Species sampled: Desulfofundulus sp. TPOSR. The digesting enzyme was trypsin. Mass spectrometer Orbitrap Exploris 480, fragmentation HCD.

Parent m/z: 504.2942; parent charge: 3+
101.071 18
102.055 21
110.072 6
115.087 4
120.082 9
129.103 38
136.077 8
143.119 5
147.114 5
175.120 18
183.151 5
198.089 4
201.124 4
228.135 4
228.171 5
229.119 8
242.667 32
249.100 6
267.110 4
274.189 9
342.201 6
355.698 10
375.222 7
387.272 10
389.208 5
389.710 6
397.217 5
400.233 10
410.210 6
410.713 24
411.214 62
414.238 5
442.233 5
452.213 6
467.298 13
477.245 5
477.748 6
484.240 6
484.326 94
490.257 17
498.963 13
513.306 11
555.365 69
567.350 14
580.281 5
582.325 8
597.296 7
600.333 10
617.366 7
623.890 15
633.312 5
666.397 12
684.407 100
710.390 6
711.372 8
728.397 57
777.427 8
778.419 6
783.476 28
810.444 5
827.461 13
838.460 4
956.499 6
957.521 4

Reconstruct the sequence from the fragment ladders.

With m/z 504.2942 and charge 3+, the precursor has a neutral mass of 1509.861 Da.

y fragments, read from the C-terminus, starting with one water and one proton (19.018):
y1 175.120: +156.102 = R
y2 274.189: +99.069 = V
y3 387.272: +113.083 = L/I
y4 484.326: +97.054 = P
y5 555.365: +71.039 = A
y6 684.407: +129.042 = E
y7 783.476: +99.069 = V
Delta (MH+ - last y): 727.39 = a gap that this step does not resolve

Stepping through the b ions from the N-terminus, beginning from a proton (1.007):
b2 228.171: +227.164 = a mass that would fit K + V
b? 513.306: +285.135 = a mass that would fit E + R, or V + W
b? 600.333: +87.027 = S
b? 728.397: +128.064 = Q
b? 827.461: +99.064 = V
b? 956.499: +129.038 = E

That gives [227.164 Da][285.135 Da]SQVEAPLVR; these steps do not settle the rest. Mass does not tell L from I, so L stands for either.

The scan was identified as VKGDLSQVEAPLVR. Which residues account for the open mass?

VK weighs 227.163, for the gap of 227.164.
GDL weighs 285.132, for the gap of 285.135.
The peptide's calculated mass is 1509.851 Da.

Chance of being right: 0.98
Interpreted peaks: 175.120 is y1 +R; 274.189 is y2 +V; 387.272 is y3 +L; 484.326 is y4 +P; 242.667 is y4++; 555.365 is y5 +A; 684.407 is y6 +E; 783.476 is y7 +V; 228.171 is b2 +VK; 513.306 is b5 +GDL; 600.333 is b6 +S; 728.397 is b7 +Q; 827.461 is b8 +V; 414.238 is b8++; 956.499 is b9 +E; 467.298 is y4-NH3; 666.397 is y6-H2O; 582.325 is b6-H2O; 710.390 is b7-H2O; 711.372 is b7-NH3; 355.698 is b7-H2O++; 810.444 is b8-NH3; 201.124 is LS internal; 228.135 is QV internal; 229.119 is DL internal; 101.071 is imm Q; 102.055 is imm E